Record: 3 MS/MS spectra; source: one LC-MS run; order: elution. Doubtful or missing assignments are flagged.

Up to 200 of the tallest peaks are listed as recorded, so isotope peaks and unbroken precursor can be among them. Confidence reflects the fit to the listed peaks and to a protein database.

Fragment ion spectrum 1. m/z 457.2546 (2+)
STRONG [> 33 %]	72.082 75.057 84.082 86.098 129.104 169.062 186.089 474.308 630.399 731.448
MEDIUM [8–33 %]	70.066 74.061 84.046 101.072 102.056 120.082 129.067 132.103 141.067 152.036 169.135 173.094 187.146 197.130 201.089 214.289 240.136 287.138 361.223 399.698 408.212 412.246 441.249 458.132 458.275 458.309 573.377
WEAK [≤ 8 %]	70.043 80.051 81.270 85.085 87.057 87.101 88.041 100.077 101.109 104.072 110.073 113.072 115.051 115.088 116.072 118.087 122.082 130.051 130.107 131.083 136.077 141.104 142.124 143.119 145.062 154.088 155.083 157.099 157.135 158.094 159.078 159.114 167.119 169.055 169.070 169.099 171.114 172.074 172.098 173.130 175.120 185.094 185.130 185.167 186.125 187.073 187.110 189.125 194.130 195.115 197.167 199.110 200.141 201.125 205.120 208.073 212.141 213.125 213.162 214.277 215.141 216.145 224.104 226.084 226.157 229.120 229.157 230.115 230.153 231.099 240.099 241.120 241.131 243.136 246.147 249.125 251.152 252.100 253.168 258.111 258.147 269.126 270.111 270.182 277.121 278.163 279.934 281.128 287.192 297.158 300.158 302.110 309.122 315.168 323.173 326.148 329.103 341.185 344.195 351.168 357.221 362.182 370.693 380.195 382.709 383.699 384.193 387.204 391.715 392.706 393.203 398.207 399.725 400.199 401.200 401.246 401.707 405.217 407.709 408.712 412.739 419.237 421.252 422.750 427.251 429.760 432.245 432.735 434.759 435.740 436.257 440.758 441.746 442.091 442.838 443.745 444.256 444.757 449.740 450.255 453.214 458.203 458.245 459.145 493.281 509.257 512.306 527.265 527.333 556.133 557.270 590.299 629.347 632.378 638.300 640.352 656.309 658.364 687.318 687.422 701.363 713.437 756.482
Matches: unknown

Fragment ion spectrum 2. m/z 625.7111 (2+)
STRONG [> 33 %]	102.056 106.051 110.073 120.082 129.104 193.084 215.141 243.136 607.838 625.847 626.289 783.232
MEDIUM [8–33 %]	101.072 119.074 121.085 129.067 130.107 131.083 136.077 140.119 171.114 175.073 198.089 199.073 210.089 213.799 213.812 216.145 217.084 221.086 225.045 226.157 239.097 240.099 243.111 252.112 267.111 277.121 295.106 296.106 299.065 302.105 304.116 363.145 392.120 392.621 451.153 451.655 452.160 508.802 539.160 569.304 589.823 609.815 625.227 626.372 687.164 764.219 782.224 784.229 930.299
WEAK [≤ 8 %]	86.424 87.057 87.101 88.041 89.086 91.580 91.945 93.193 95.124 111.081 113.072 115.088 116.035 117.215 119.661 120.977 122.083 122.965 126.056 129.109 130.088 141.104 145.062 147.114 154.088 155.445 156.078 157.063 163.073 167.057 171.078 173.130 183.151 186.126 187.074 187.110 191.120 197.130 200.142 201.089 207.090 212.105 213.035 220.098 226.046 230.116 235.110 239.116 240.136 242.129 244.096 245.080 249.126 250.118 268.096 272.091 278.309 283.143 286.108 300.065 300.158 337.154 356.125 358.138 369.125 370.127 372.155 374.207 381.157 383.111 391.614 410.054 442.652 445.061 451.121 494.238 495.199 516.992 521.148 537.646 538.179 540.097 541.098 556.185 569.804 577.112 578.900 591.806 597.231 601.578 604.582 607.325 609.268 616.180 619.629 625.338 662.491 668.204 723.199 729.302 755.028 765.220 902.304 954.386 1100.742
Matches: unassigned

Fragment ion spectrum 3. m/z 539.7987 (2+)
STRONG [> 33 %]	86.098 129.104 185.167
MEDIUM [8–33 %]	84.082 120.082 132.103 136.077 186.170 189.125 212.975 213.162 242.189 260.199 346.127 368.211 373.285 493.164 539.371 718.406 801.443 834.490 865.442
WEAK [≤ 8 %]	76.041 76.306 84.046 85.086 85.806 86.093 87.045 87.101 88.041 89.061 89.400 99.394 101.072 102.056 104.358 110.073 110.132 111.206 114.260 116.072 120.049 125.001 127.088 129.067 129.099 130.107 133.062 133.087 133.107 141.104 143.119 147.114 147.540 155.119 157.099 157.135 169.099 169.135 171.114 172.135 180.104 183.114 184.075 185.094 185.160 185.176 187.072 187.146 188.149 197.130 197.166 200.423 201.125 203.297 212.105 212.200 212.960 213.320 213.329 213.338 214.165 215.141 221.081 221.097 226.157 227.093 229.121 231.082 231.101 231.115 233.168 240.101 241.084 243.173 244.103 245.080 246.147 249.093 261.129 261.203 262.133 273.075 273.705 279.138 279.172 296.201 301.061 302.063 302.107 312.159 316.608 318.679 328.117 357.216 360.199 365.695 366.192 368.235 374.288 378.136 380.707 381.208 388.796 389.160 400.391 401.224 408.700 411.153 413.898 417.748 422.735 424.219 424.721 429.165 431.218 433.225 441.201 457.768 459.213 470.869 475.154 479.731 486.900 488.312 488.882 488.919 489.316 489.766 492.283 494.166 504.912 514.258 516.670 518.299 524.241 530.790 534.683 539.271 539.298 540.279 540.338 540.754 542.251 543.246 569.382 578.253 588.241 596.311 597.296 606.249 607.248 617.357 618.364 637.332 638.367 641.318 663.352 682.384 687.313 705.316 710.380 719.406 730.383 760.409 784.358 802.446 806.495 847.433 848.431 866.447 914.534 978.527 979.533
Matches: no reliable match

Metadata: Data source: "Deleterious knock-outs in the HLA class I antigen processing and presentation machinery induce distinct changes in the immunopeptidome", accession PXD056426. Derived from Homo sapiens. Sample conditions: strain: HAP1; material: cultured cells; extract: HLA class I immunopeptides (W6/32 immunoprecipitation). Enzyme: none (no digestion step). The spectra come from Q Exactive HF, and fragmentation was by HCD.